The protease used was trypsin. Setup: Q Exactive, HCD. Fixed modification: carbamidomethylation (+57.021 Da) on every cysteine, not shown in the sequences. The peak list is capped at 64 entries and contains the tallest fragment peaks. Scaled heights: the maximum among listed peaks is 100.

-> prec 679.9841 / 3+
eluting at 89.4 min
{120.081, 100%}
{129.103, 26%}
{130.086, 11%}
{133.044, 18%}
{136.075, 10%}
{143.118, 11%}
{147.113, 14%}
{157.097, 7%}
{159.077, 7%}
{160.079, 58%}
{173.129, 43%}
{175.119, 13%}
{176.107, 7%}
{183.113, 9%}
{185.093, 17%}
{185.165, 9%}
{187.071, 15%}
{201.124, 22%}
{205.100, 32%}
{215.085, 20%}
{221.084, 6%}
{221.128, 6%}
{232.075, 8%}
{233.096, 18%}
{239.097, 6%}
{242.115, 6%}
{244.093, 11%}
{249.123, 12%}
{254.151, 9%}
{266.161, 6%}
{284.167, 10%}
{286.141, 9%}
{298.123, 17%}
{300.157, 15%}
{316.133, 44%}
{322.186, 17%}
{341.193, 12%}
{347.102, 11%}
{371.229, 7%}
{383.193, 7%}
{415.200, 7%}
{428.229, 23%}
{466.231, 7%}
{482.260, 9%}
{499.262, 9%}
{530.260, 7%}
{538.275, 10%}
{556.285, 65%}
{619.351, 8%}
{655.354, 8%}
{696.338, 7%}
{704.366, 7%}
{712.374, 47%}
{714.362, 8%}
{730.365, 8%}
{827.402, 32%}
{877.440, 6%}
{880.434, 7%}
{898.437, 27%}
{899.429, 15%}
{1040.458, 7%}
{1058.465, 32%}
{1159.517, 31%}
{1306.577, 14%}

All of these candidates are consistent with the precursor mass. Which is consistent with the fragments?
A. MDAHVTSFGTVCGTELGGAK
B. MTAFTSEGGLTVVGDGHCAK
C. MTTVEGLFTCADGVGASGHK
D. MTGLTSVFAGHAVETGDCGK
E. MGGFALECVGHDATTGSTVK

C fits best. Matched b and y fragment ions: 2 for A, 2 for B, 14 for C, 2 for D and 2 for E.

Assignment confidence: 99%
Marked peaks:
| m/z | ion |
|---|---|
| 147.113 | y1 |
| 284.167 | y2 |
| 341.193 | y3 |
| 428.229 | y4 |
| 499.262 | y5 |
| 556.285 | y6 |
| 655.354 | y7 |
| 712.374 | y8 |
| 827.402 | y9 |
| 898.437 | y10 |
| 1058.465 | y11 |
| 1159.517 | y12 |
| 1306.577 | y13 |
| 233.096 | b2 |
| 129.103 | y1-18 |
| 130.086 | y1-17 |
| 266.161 | y2-18 |
| 538.275 | y6-18 |
| 880.434 | y10-18 |
| 1040.458 | y11-18 |
| 215.085 | b2-18 |
| 316.133 | b3-18 |
| 415.200 | b4-18 |
| 205.100 | a2 |
| 157.097 | internal GV |
| 159.077 | internal AS |
| 173.129 | internal TV-28 |
| 183.113 | internal TV-18 |
| 187.071 | internal EG |
| 201.124 | internal TV |
| 221.128 | internal FT-28 |
| 232.075 | internal CA |
| 244.093 | internal ADG |
| 249.123 | internal FT |
| 286.141 | internal VEG |
| 300.157 | internal EGL |
| 347.102 | internal CAD |
| 120.081 | imm F |
| 133.044 | imm C(cam) |